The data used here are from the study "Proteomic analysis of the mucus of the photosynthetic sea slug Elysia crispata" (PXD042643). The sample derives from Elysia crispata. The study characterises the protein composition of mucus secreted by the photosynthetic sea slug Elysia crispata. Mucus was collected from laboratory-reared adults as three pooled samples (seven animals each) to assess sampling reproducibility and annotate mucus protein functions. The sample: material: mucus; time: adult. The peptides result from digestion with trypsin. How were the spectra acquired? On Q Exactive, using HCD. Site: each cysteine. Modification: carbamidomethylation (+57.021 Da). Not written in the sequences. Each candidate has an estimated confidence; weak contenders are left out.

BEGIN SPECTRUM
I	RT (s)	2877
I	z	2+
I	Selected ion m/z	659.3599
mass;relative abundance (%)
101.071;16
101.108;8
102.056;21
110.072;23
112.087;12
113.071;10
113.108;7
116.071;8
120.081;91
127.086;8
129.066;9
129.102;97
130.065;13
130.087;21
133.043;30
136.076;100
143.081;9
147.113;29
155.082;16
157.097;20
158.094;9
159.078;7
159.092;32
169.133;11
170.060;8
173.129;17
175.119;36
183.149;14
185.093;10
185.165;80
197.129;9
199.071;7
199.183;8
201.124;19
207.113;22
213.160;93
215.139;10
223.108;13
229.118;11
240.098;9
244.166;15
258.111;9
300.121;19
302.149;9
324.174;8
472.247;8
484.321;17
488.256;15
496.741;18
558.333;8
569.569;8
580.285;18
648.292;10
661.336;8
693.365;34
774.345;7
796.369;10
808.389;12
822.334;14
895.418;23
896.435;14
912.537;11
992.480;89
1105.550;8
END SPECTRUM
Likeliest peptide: LVIPSDLGYGQR
Match confidence: 99%
Other contenders: none
Molecular formula: C59H96N16O18
Calculated monoisotopic mass: 1316.7089 Da
Precursor error: -2.7 ppm
Share of listed intensity explained: 40%
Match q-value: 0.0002
Taxon: Elysia crispata
Neutral mass: 1316.705 Da
Stretches of unproven order: L1-V2, G8-Q11
Assigned peaks: Q immonium (101.071), R-NH3 immonium (112.087), Y immonium (136.076), y1-NH3+ (158.094), y1+ (175.119), a2+ (185.165), b2+ (213.160), y9++ (496.741), y5+ (580.285), y6+ (693.365), y7+ (808.389), y8+ (895.418), y9+ (992.480), y10+ (1105.550)